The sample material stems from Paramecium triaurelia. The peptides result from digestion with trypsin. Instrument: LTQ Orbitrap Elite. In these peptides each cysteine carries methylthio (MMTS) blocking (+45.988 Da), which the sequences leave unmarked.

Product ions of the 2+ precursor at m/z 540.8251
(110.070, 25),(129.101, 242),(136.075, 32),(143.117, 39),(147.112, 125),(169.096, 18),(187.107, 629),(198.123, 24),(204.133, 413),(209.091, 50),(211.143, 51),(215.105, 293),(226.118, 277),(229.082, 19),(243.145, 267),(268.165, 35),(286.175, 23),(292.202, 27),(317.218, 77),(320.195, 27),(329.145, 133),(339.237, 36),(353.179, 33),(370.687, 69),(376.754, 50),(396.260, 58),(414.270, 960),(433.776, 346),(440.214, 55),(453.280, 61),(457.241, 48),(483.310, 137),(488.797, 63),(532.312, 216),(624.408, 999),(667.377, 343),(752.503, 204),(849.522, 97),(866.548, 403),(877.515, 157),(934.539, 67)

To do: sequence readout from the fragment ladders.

Precursor record: m/z 540.8251 | charge 2+ | neutral mass 1079.636 Da.

y series, read from the C-terminus, starting from water plus a proton (19.018):
y1 147.112: +128.094 = K
y2 204.133: +57.021 = G
y3 317.218: +113.085 = L/I
y4 414.270: +97.052 = P
y6 624.408: +210.138 = a mass that would fit L/I + P
y7 752.503: +128.095 = K
y8 866.548: +114.045 = N
From the last y ion up to MH+: 214.09 = a mass that would fit D + V

From a start of one proton (1.007), the b ions read from the N-terminal end:
b2 215.105: +214.098 = a mass that would fit D + V
b3 329.145: +114.040 = N
b4 457.241: +128.096 = K
b6 667.377: +210.136 = a mass that would fit L/I + P
b8 877.515: +210.138 = a mass that would fit L/I + P
b9 934.539: +57.024 = G
Spacing between the final b ion and MH+ minus water: 128.09 = K

Together the steps give (214.098 Da)NK(210.136 Da)PLGK, with each open stretch written as its mass. Leu and Ile weigh the same, so both are written L.

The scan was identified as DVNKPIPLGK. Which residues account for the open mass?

DV accounts for the 214.098 gap (calc. 214.095).
PI accounts for the 210.136 gap (calc. 210.137).
Whole peptide: calculated 1079.634 Da, measured 1079.636.

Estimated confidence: high, 99%
Peak annotations: y1-H2O (129.101); y1 (147.112); a2 (187.107); y2 (204.133); internal PI (211.143); b2 (215.105); internal NK (243.145); internal PLG (268.165); y3 (317.218); b3 (329.145); internal KPI (339.237); y7++ (376.754); y4-H2O (396.260); y4 (414.270); y8++ (433.776); b4-NH3 (440.214); internal NKPI (453.280); b4 (457.241); y9++ (483.310); prec-NH3++ (532.312); y6 (624.408); b6 (667.377); y7 (752.503); y8-NH3 (849.522); y8 (866.548); b8 (877.515); b9 (934.539)